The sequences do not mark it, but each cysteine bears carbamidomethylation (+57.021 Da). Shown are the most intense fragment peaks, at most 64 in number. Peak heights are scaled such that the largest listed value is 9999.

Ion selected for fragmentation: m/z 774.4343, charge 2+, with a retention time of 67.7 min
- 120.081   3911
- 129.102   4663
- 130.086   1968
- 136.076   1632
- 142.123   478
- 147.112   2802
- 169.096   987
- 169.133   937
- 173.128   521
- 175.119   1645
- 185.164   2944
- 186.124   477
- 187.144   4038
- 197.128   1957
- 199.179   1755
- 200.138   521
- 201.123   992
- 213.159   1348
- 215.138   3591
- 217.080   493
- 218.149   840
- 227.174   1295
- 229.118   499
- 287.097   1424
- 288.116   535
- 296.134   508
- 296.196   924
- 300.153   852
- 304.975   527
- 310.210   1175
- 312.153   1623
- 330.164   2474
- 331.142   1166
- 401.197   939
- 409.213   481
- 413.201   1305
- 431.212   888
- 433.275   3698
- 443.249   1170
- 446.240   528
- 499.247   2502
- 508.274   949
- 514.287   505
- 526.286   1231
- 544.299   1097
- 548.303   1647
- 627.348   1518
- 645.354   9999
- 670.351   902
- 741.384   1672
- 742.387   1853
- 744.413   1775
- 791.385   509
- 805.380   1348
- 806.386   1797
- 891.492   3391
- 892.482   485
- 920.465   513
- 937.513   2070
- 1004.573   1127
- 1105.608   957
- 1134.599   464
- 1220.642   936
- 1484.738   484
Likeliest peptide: LTLDTIFVPN[Deamidated]TGKK
Chance of being right: 99%
Elemental formula: C71H118N16O22
Mass error: -4.3 ppm
Organism: Mus musculus
Ions assigned:
y1	147.112
y4	433.275
y5	548.303
y6	645.354
y7	744.413
y8	891.492
y9	1004.573
y10	1105.608
y11	1220.642
b2	215.138
b4	443.249
b5	544.299
y1-18	129.102
y1-17	130.086
y6-18	627.348
b2-18	197.128
b3-18	310.210
b5-18	526.286
a2	187.144
int. GK	186.124
int. LD-28	201.123
int. DT	217.080
int. LD	229.118
int. VPN[Deamidated]	312.153
int. TLD	330.164
int. VPN[Deamidated]T	413.201
int. TLDT	431.212
int. PN[Deamidated]TGK	499.247
imm F	120.081

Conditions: The analysed material came from Mus musculus. Protein cleavage by trypsin. Fragmentation was carried out by HCD, with Q Exactive HF as the instrument.